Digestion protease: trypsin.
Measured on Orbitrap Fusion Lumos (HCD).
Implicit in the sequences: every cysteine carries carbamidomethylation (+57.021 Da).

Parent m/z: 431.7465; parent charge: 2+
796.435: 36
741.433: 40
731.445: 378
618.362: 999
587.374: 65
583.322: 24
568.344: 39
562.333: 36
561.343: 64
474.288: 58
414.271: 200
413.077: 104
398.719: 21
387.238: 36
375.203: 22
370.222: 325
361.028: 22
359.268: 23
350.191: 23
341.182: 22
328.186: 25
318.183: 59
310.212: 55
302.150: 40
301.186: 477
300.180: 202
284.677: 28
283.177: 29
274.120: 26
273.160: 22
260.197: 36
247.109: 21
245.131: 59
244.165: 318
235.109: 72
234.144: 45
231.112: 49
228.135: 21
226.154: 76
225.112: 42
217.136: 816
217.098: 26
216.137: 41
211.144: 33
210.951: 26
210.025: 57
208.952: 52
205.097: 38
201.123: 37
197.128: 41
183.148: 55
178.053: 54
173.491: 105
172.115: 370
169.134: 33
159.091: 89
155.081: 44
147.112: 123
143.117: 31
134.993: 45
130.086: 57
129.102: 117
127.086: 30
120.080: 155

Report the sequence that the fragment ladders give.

The precursor's neutral mass is 861.478 Da, given m/z 431.7465 and charge 2+.

From the C-terminus, the y series, with water plus one proton (19.018) as its origin:
y1 147.112: +128.094 = K
y2 244.165: +97.053 = P
y3 301.186: +57.021 = G
y4 414.271: +113.085 = L/I
y5 561.343: +147.072 = F
y6 618.362: +57.019 = G
y7 731.445: +113.083 = L/I
Subtracting the last y ion from MH+: 131.04 = M

From the N-terminus, the b series, with one proton (1.007) as its origin:
b2 245.131: +244.124 = possibly F + P, or L/I + M
b3 302.150: +57.019 = G

The spectrum is assigned to MLGFLGPK, calculated mass 861.478 Da. The steps do not tell L from I, so the letters chosen there are not shown by the ladders.

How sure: 0.99
Annotation:
y6: 618.362
a2: 217.136
y3: 301.186
y7: 731.445
y2: 244.165
y4: 414.271
immonium F: 120.080
y1: 147.112
y1-H2O: 129.102
y2-H2O: 226.154
y5: 561.343
b2: 245.131
LGF internal: 318.183
y1-NH3: 130.086
GP internal: 155.081
b3: 302.150
GF internal: 205.097
GP-CO internal: 127.086
y3-H2O: 283.177
GFLG internal: 375.203